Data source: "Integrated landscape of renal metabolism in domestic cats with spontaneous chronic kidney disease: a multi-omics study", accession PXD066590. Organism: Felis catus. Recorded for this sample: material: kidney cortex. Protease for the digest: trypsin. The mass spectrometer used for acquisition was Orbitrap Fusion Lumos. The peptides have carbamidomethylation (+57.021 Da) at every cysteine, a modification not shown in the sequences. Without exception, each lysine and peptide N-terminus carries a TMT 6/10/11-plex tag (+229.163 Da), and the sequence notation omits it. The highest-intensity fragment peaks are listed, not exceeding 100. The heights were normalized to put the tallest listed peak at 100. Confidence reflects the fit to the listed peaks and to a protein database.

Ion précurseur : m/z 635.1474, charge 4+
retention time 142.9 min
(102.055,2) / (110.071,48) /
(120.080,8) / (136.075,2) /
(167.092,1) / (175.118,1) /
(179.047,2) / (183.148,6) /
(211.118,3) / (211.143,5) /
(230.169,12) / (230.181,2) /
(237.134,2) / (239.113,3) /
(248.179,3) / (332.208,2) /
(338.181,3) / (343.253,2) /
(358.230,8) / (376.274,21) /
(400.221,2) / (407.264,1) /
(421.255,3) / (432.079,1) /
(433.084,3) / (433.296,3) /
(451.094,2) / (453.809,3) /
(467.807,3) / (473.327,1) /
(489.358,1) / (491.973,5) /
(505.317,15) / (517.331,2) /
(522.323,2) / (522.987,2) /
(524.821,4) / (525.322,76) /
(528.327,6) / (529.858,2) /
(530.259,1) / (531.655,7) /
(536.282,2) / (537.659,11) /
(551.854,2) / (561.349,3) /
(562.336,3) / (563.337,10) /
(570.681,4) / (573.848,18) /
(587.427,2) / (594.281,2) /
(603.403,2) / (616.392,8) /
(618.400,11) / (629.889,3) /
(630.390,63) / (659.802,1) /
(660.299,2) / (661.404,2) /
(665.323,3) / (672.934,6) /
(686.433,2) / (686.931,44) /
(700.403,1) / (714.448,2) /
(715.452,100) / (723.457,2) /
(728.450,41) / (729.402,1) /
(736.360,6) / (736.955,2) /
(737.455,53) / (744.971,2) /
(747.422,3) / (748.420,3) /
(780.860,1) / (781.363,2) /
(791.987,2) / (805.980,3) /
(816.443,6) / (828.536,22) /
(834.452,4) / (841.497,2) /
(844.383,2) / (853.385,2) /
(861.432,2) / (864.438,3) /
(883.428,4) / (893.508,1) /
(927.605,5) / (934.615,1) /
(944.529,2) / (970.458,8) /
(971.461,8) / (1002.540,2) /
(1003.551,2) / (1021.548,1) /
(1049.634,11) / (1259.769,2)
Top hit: KFSLDPLITHVLPLEK (99%)
Mods: only the fixed ones; Calculated mass: 2536.5601 Da; Share of listed intensity explained: 77%; Bond coverage: 13 of 15; From protein: alcohol dehydrogenase (ADH1C, A0ABI7ZWV5); Taxon: Felis catus; Residues whose order the peaks leave open: F2-L4
Fragment ions: 715.452 is y4; 525.322 is b5(2+); 630.390 is b7(2+); 737.455 is b9(2+); 110.071 is Imm-H; 686.931 is b8(2+); 728.450 is b9-H2O(2+); 828.536 is y5; 376.274 is y1; 573.848 is b6(2+); 505.317 is y2; 230.169 is cleaved tag; 537.659 is b10(3+); 1049.634 is b5; 618.400 is y3; 358.230 is y4(2+); 120.080 is Imm-F; 183.148 is internal-PL-CO; 927.605 is y6; 211.143 is internal-PL; 570.681 is b11(3+); 338.181 is internal-THV; 239.113 is internal-TH; 211.118 is internal-TH-CO; 467.807 is b4(2+); 562.336 is internal-PLITH; 805.980 is b10(2+); 1259.769 is b7; 237.134 is internal-HV; 587.427 is b1; 661.404 is internal-PLITHV; 102.055 is Imm-E; 744.971 is y11(2+); 934.615 is b4